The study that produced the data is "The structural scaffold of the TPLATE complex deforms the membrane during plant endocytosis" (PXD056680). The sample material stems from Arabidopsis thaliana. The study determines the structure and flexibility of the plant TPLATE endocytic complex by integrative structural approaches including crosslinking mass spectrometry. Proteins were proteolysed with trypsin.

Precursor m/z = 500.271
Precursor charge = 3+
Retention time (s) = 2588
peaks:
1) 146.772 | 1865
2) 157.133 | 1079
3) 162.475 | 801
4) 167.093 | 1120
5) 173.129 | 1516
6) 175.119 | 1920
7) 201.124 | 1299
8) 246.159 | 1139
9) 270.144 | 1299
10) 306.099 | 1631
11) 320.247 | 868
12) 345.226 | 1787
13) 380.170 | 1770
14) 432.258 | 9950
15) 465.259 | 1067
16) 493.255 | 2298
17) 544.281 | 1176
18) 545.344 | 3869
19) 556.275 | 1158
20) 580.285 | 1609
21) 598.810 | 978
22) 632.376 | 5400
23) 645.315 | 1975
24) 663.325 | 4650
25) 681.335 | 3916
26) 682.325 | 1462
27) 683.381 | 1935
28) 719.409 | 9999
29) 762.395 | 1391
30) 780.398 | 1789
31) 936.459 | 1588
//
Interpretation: (+57.02)-GAHGISTVSSLSVAR (50%); else GAH(+57.02)GISTVSSLSVAR (20%)
Fragment annotation for the first candidate: 175.12 [y1 +R] | 246.16 [y2 +A] | 345.23 [y3 +V] | 432.26 [y4 +S] | 545.34 [y5 +L] | 632.38 [y6 +S] | 719.41 [y7 +S] | 380.17 [b4] | 493.26 [b5 +I] | 580.29 [b6 +S] | 681.34 [b7 +T] | 780.40 [b8 +V] | 663.33 [b7-H2O] | 762.40 [b8-H2O] | 936.46 [b10-H2O] | 465.26 [a5] | 173.13 [int IS-CO] | 201.12 [int IS]